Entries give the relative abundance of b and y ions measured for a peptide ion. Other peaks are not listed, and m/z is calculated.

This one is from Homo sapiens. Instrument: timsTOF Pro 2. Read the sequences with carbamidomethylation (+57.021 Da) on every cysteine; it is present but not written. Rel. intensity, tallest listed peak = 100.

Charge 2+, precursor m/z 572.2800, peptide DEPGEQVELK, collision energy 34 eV
260.197 100 y2
389.239 42 y3
488.308 48 y4
616.366 20 y5
656.252 56 b6
745.409 8 y6
802.430 44 y7
899.483 68 y8

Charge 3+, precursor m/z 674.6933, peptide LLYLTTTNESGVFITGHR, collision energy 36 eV
227.175 100 b2
369.199 48 y3
583.331 27 y5
659.331 30 y12^2+
709.855 32 y13^2+
730.399 40 y6
760.379 48 y14^2+
886.489 21 y8
898.452 45 y16^2+
973.521 30 y9
1102.564 18 y10
1216.607 12 y11

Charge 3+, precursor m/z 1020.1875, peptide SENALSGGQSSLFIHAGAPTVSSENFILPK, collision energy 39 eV
402.162 100 b4
515.246 16 b5
602.278 16 b6
659.299 27 b7
666.364 14 y12^2+
844.380 31 b9
864.421 17 b18^2+
890.983 24 y17^2+
931.412 11 b10
964.517 15 y18^2+
1021.060 16 y19^2+
1034.552 25 y9
1108.092 18 y21^2+
1131.528 8 b12
1133.620 17 y10
1172.121 24 y22^2+
1200.632 20 y23^2+
1229.142 16 y24^2+
1272.658 8 y25^2+
1295.114 3 b26^2+
1329.200 21 y26^2+
1331.721 13 y12
1391.680 3 b14

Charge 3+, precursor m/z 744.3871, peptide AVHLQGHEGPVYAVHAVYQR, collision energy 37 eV
308.172 55 b3
387.206 93 y6^2+
421.256 95 b4
436.741 100 y7^2+
466.241 39 y3
563.294 84 b11^2+
565.309 10 y4
606.336 45 b6
636.346 48 y5
644.825 24 b12^2+
680.344 62 b13^2+
680.362 70 y12^2+
743.395 48 b7
773.405 81 y6
813.413 32 y14^2+
841.924 70 y15^2+
905.953 44 y16^2+
929.459 97 b9
943.511 14 y8
1106.574 77 y9
1125.580 69 b11
1458.749 75 b14

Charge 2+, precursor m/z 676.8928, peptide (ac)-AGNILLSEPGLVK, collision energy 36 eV
246.181 59 y2
398.203 15 b4
511.287 15 b5
624.372 58 b6
729.414 49 y7
842.498 97 y8
955.582 100 y9
1107.604 29 b11

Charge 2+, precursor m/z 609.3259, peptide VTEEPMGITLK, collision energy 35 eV
260.197 58 y2
330.166 57 b3
361.245 47 y3
459.209 36 b4
474.329 59 y4
531.350 67 y5
662.391 16 y6
759.443 100 y7
888.486 68 y8
1017.529 65 y9
1118.576 7 y10